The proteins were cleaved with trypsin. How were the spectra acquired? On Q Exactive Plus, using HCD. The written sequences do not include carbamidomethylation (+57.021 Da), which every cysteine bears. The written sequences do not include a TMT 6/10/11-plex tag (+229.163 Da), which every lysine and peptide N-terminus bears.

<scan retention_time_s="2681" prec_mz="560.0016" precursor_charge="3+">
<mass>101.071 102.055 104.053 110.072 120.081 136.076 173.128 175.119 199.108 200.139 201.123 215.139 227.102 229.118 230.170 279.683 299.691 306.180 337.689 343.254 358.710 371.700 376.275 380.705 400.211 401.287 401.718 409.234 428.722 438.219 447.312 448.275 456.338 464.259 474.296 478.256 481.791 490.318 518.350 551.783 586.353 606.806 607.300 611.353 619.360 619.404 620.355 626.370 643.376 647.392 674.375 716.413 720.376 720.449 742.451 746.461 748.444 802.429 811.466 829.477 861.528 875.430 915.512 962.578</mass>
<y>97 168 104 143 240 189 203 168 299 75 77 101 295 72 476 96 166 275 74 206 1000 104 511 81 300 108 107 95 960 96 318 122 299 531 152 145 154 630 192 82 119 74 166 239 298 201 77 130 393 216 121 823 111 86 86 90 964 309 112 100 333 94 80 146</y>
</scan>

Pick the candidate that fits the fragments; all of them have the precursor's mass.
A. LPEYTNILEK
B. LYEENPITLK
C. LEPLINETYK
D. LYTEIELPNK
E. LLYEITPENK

Answer: E (LLYEITPENK). Matched b and y ions: 2 for A, 2 for B, 2 for C, 3 for D and 12 for E.

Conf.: 0.99
Explained peaks: 376.275 (y1) | 490.318 (y2) | 619.360 (y3) | 716.413 (y4) | 358.710 (y4²⁺) | 409.234 (y5²⁺) | 343.254 (b1) | 456.338 (b2) | 619.404 (b3) | 748.444 (b4) | 861.528 (b5) | 962.578 (b6) | 720.449 (a4) | 102.055 (immonium E) | 136.076 (immonium Y) | 230.170 (whole tag)